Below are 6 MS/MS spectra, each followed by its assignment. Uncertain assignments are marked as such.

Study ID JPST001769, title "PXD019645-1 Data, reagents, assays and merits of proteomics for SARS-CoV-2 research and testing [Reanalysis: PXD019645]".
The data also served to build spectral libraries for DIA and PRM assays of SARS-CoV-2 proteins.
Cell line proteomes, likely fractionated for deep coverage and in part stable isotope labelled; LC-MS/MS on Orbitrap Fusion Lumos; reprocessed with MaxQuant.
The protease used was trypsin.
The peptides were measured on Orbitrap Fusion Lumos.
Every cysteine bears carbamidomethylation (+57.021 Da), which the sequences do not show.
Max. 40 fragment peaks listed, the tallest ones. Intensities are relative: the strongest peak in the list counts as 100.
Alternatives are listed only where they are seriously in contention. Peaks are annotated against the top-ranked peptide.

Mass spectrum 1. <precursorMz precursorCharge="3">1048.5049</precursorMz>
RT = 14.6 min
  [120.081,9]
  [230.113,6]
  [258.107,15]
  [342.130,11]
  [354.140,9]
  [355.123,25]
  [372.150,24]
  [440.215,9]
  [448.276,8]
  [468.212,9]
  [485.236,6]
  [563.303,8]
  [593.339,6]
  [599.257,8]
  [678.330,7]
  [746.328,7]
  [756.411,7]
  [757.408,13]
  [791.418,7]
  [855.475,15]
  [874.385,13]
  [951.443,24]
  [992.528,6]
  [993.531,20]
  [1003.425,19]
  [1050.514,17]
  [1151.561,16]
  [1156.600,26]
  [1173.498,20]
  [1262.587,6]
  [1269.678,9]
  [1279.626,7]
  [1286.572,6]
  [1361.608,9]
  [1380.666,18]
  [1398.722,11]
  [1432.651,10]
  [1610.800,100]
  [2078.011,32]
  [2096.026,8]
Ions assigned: 120.081: imm. F | 448.276: y4 | 563.303: y5 | 599.257: b5 | 678.330: y6 | 746.328: b6 | 791.418: y7 | 874.385: b7 | 951.443: y8 | 1003.425: b8 | 1050.514: y9 | 1151.561: y10 | 1173.498: b10-H2O | 1262.587: y11-NH3 | 1279.626: y11 | 1286.572: b11-H2O | 1361.608: b12 | 1380.666: y12 | 1432.651: b13
Ranked matches:
1. GQFHEFQESTIGAAFLTQTVCLDDTTVK (confidence 99%)
PTMs: only the fixed ones

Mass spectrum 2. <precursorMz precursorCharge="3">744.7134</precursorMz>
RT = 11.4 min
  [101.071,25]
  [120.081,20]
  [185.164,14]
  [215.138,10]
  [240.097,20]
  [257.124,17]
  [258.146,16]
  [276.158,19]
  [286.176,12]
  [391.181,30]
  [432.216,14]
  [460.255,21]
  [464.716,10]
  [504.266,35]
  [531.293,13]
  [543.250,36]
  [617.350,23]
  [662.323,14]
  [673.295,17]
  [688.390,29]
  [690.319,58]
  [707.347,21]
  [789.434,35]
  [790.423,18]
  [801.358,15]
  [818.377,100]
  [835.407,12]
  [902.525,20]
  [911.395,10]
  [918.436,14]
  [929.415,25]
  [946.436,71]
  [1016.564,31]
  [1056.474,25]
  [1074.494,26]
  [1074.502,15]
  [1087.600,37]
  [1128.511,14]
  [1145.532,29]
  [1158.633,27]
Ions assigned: 101.071: a1 | 120.081: imm. F | 215.138: internal LT | 257.124: internal QQ | 258.146: y2-H2O | 276.158: y2 | 286.176: internal LTA | 391.181: y3 | 464.716: b7-H2O++ | 504.266: y4 | 543.250: b4 | 617.350: y5 | 662.323: a5 | 673.295: b5-NH3 | 688.390: y6 | 690.319: b5 | 789.434: y7 | 801.358: b6-NH3 | 818.377: b6 | 902.525: y8 | 918.436: a7 | 929.415: b7-NH3 | 946.436: b7 | 1016.564: y9 | 1056.474: b8-H2O | 1074.494: b8 | 1087.600: y10 | 1128.511: b9-NH3 | 1145.532: b9 | 1158.633: y11
Ranked matches:
1. QREEFQQQAANLTAIIDEK (confidence 99%)
PTMs: none

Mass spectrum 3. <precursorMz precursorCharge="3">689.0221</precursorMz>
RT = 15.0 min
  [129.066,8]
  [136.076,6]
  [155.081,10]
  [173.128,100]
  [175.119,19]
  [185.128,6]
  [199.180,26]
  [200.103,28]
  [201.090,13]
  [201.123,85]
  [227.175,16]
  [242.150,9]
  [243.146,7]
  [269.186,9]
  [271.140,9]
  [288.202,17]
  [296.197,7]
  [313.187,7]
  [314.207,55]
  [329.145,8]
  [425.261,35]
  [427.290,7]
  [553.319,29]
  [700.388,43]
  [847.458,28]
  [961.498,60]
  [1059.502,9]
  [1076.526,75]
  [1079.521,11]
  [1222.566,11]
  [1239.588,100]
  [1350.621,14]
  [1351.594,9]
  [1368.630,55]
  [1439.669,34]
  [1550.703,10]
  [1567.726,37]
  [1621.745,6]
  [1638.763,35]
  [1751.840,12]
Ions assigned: 129.066: internal AG | 136.076: imm. Y | 173.128: a2 | 175.119: y1 | 185.128: internal LA | 199.180: internal LL-CO | 200.103: internal AGA | 201.123: b2 | 227.175: internal LL | 242.150: internal LAG | 271.140: internal AGAA | 288.202: y2 | 296.197: b3-H2O | 313.187: internal LAGA | 314.207: b3 | 329.145: internal GAAE | 425.261: y3 | 427.290: b4 | 553.319: y4 | 700.388: y5 | 847.458: y6 | 961.498: y7 | 1059.502: y8-NH3 | 1076.526: y8 | 1222.566: y9-NH3 | 1239.588: y9 | 1350.621: y10-H2O | 1351.594: y10-NH3 | 1368.630: y10 | 1439.669: y11 | 1550.703: y13-NH3 | 1567.726: y13 | 1621.745: y14-NH3 | 1638.763: y14 | 1751.840: y15
Ranked matches:
1. SLLLAGAAEYDNFFQHLR (confidence 99%)
PTMs: none

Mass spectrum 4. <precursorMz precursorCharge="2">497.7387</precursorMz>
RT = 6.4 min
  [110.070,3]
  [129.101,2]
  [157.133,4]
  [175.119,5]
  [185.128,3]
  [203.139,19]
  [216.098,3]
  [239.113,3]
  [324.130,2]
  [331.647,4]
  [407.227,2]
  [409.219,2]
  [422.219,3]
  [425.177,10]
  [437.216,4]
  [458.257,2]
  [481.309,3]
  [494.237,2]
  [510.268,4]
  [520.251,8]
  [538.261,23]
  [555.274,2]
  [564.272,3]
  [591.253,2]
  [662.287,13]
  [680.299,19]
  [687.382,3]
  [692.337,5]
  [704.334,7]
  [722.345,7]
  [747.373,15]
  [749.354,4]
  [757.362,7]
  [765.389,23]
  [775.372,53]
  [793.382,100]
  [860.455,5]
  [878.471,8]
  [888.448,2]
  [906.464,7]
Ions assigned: 129.101: y1-H2O | 216.098: a2 | 407.227: y3 | 687.382: y6-CH4SO
Ranked matches:
1. NEMNVM(ox)LK (confidence 45%)
2. NEM(ox)NVMLK (confidence 10%)
3. NEMNIM(ox)VK (confidence 5%)
4. anything else (confidence 40%)

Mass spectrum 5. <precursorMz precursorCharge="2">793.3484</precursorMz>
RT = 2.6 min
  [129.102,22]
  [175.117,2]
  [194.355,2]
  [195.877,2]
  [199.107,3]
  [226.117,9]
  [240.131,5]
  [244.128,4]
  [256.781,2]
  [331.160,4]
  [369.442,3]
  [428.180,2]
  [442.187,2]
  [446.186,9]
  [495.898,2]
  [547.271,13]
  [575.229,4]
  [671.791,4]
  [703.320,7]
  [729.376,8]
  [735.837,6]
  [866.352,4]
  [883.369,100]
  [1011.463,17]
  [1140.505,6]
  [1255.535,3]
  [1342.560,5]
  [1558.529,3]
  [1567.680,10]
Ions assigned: 175.117: y1 | 226.117: b2-H2O | 244.128: b2 | 331.160: b3 | 428.180: b4-H2O | 442.187: y7++ | 446.186: b4 | 575.229: b5 | 671.791: y11++ | 703.320: b6 | 735.837: y12++ | 866.352: y7-NH3 | 883.369: y7 | 1011.463: y8 | 1140.505: y9 | 1255.535: y10 | 1342.560: y11
Ranked matches:
1. DKSDEKPSYCNSR (confidence 99%)
PTMs: only the fixed ones

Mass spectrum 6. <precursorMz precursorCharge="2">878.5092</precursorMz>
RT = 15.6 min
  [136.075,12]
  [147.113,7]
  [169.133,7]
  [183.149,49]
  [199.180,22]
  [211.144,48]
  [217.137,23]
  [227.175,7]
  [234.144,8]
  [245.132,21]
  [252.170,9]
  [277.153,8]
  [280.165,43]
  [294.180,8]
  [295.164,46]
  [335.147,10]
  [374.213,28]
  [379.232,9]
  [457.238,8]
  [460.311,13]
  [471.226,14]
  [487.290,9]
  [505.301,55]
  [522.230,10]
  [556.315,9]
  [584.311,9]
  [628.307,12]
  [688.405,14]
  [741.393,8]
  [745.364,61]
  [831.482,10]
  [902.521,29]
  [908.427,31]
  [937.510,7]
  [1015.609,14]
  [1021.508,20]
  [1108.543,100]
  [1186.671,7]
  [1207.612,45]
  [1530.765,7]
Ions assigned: 147.113: y1 | 234.144: y2 | 460.311: y4 | 628.307: b5 | 688.405: y6 | 741.393: b6 | 937.510: b8-H2O | 1015.609: y9
Ranked matches:
1. LTEHFIITLPMLLSK (confidence 90%)
PTMs: none